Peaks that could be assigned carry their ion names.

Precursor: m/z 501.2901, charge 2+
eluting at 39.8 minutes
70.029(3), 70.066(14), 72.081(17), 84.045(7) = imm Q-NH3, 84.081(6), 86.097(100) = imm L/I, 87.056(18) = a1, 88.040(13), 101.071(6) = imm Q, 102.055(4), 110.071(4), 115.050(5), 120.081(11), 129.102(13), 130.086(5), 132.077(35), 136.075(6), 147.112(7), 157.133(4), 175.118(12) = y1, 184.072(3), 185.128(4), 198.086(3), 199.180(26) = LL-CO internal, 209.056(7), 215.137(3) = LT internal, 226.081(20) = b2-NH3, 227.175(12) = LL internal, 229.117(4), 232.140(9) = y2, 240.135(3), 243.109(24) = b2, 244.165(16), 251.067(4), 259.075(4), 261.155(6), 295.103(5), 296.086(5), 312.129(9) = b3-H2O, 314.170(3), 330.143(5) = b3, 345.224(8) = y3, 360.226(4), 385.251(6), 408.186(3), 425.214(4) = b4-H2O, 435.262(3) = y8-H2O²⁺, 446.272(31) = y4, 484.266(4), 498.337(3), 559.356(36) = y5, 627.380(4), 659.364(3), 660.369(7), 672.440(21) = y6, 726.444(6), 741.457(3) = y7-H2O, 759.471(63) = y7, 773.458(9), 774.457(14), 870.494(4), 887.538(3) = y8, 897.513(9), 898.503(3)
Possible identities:
* NQSLLTLGR (firm, 99%)
Monoisotopic mass: 1000.5665 Da
Organism: Homo sapiens
Residues the ladder does not order: none

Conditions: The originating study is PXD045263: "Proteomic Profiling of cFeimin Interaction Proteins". In terms of species, the sample is from Homo sapiens. Adenoviral overexpression of Flag-cFeimin in HSkMC, 48 h differentiation, anti-DYKDDDK agarose pull-down, Coomassie SDS-PAGE, gel regions 50-75 kDa and 75-150 kDa excised for in-gel digestion and LC-MS/MS on Orbitrap Fusion. Sample conditions: strain: HSkMC; material: skeletal muscle cells; genotype: overexpression of Flag-tagged cFeimin; treatment: adenoviral infection; bait Flag-cFeimin; time: 48 h differentiation; extract: anti-Flag (DYKDDDK) agarose pull-down; fraction: gel region 75-150 kDa. For digestion, trypsin was used. Which instrument and fragmentation? Orbitrap Fusion and HCD.